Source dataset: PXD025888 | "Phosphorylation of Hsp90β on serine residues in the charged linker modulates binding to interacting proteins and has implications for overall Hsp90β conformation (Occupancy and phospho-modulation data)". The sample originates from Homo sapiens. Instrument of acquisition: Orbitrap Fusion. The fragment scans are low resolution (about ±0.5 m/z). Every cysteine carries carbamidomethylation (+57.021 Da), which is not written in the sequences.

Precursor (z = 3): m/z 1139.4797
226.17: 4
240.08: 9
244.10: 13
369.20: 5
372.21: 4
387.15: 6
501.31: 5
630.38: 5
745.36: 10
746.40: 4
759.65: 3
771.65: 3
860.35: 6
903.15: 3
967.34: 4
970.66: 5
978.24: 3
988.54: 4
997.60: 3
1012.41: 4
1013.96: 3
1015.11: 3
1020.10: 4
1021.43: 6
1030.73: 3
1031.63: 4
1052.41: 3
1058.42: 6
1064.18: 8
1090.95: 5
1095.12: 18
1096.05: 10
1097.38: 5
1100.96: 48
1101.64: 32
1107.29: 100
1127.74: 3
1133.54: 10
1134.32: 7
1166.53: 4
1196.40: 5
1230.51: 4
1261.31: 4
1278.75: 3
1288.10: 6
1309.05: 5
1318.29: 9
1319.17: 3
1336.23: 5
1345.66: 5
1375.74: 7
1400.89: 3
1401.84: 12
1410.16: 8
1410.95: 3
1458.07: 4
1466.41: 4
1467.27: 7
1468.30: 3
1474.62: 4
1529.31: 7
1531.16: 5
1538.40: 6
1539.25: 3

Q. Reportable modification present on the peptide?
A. Yes, namely phosphorylation on S5.

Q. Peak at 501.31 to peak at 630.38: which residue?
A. They sit 129.07 apart, and that matches glutamate (E) (residue mass 129.04).

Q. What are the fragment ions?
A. 244.10: y2, 372.21: y3, 501.31: y4, 630.38: y5, 745.36: y6, 860.35: y7, 988.54: y8, 903.15: y15++, 1031.63: y17++, 1318.29: y22++, 1375.74: y23++, 387.15: b3, 1097.38: b9, 226.17: y2-H2O, 1531.16: y26-H3PO4++, 240.08: b2-H2O, 369.20: b3-H2O, 1538.40: b26-H3PO4++, 1107.29: precursor-H3PO4+++, 1133.54: precursor-H2O+++, 746.40: y6 iso1

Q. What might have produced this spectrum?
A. EKEIS(+79.97)DDEAEEEKGEKEEEDKDDEEKPK
Match confidence: almost certain, 99%

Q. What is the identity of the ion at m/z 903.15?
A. For m/z 903.15, the assignment is y15++: the last 15 residues (GEKEEEDKDDEEKPK), charge 2+.